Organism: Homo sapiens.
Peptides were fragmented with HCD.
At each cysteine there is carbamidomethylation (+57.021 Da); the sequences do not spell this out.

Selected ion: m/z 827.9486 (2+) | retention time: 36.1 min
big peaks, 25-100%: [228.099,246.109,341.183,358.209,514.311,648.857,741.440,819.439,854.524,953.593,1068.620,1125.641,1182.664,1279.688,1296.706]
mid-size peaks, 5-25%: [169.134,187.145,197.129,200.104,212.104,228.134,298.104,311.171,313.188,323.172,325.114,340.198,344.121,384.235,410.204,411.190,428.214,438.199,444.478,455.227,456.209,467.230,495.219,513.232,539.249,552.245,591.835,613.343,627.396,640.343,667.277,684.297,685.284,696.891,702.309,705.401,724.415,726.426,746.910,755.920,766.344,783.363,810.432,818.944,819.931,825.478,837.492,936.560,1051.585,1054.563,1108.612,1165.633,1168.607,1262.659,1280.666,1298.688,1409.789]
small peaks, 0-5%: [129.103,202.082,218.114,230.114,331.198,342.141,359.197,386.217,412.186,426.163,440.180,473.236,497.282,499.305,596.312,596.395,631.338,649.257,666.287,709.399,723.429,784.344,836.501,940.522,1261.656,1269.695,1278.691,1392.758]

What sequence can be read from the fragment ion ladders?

A neutral mass of 1653.883 Da follows from the precursor at m/z 827.9486 with charge 2+.

y series read C-terminus first; origin at water plus a proton (19.018):
y ion 358.209: +339.191 = a gap, left open
y ion 514.311: +156.102 = R
y ion 627.396: +113.085 = L/I
y ion 741.440: +114.044 = N
y ion 854.524: +113.084 = L/I
y ion 953.593: +99.069 = V
y ion 1068.620: +115.027 = D
y ion 1125.641: +57.021 = G
y ion 1182.664: +57.023 = G
y ion 1296.706: +114.042 = N
y ion 1409.789: +113.083 = L/I
MH+ exceeds the last y ion by 245.10, corresponding to possibly M + N

We read the b series from the N-terminus, starting from a proton (1.007):
b ion 246.109: +245.102 = possibly M + N
b ion 359.197: +113.088 = L/I
b ion 473.236: +114.039 = N
b ion 702.309: +229.073 = possibly D + N

From these steps alone: <245.102>LNGGDVLNLR<339.191>. Any L could be I.

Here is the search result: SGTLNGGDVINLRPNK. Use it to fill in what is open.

245.102 = SGT (calculated 245.101)
339.191 = PNK (calculated 339.191)
The peptide's calculated mass is 1653.880 Da.

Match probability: 0.99
Peak annotations: y3 = 358.209; y4 = 514.311; y5 = 627.396; y6 = 741.440; y7 = 854.524; y8 = 953.593; y9 = 1068.620; y10 = 1125.641; y11 = 1182.664; y11^2 = 591.835; y12 = 1296.706; y12^2 = 648.857; y13 = 1409.789; y13^2 = 705.401; y14^2 = 755.920; b3 = 246.109; b4 = 359.197; b5 = 473.236; b8 = 702.309; y1-18 = 129.103; y3-18 = 340.198; y4-17 = 497.282; y6-17 = 724.415; y7-17 = 837.492; y8-17 = 936.560; y9-17 = 1051.585; y10-17 = 1108.612; y11-17 = 1165.633; y12-18 = 1278.691; y13-17 = 1392.758; y13-17^2 = 696.891; b3-18 = 228.099; b4-18 = 341.183; b5-18 = 455.227; b5-17 = 456.209; b6-17 = 513.232; b8-18 = 684.297; b8-17 = 685.284; b9-18 = 783.363; b9-17 = 784.344; b13-18 = 1279.688; b13-17 = 1280.666; b13-18^2 = 640.343; a3 = 218.114; a4 = 331.198; precursor-18^2 = 818.944; precursor-17^2 = 819.439; internal-PN = 212.104; internal-LN = 228.134; internal-NGGD = 344.121; internal-NLR = 384.235